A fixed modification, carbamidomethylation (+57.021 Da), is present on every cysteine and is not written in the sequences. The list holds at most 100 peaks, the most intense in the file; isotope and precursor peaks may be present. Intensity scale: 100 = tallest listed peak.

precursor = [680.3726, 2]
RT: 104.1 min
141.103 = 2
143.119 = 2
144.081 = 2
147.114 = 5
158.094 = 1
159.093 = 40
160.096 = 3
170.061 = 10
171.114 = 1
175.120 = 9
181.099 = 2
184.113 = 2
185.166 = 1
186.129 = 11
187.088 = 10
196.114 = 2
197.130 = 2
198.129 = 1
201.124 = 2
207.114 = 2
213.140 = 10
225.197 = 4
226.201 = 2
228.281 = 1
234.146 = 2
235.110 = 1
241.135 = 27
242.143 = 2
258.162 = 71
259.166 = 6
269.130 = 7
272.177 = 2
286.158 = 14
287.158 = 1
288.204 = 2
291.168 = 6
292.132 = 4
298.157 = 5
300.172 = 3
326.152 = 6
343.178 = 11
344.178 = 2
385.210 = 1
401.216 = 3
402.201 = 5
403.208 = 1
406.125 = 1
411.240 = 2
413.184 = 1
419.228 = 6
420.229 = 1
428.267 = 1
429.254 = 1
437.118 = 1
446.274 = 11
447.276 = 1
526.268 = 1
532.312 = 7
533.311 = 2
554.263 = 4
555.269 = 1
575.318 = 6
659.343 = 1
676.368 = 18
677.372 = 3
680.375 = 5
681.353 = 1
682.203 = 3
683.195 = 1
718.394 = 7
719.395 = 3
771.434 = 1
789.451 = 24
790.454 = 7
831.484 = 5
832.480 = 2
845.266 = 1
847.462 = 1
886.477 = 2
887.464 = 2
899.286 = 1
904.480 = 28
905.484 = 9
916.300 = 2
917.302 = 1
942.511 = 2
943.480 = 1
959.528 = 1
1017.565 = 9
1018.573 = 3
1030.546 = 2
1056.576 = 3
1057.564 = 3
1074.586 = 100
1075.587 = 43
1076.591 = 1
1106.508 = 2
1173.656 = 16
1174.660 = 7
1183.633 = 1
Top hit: WVGLDLTEGTLR (firm, 99%)
Chemical formula: C61H98N16O19
Monoisotopic mass: 1358.7194 Da
Matched intensity: 68%
Bonds covered: 10 of 11
Observed mass: 1358.731 Da
Residues whose order the peaks leave open: G9-T10
Peaks accounted for: {"175.12": "y(1)", "288.20": "y(2)", "446.27": "y(4)", "575.32": "y(5)", "676.37": "y(6)", "789.45": "y(7)", "904.48": "y(8)", "1017.57": "y(9)", "1074.59": "y(10)", "1173.66": "y(11)", "286.16": "b(2)", "343.18": "b(3)", "158.09": "y(1)-NH3", "428.27": "y(4)-H2O", "659.34": "y(6)-NH3", "771.43": "y(7)-H2O", "886.48": "y(8)-H2O", "1056.58": "y(10)-H2O", "1057.56": "y(10)-NH3", "258.16": "a(2)", "680.38": "parent++", "143.12": "internal GL-CO", "171.11": "internal GL", "385.21": "internal VGLD", "159.09": "imm. W", "160.10": "imm. W isotope", "259.17": "a(2) isotope", "447.28": "y(4) isotope", "677.37": "y(6) isotope", "790.45": "y(7) isotope", "905.48": "y(8) isotope", "1018.57": "y(9) isotope", "1075.59": "y(10) isotope", "1076.59": "y(10) 2nd isotope", "1174.66": "y(11) isotope"}
Probable second peptide in the scan: MNCM(ox)EYAYQLWLQGSK/3 at m/z 679.97, with y(1) 147.11, y(2) 234.15, y(3) 291.17, b(3) 406.13, y(4) 419.23, y(5) 532.31, b(5) 682.20, y(6) 718.39, b(6) 845.27, b(7) 916.30

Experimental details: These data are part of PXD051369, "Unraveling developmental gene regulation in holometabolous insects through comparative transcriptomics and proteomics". Sample source (organism): Bombyx mori. Conditions of this sample: material: whole animal; time: egg, freshly laid (white); stage: egg. Proteins were subjected to digestion with trypsin. The peptide ions were fragmented by HCD; the mass spectrometer was Orbitrap Exploris 480.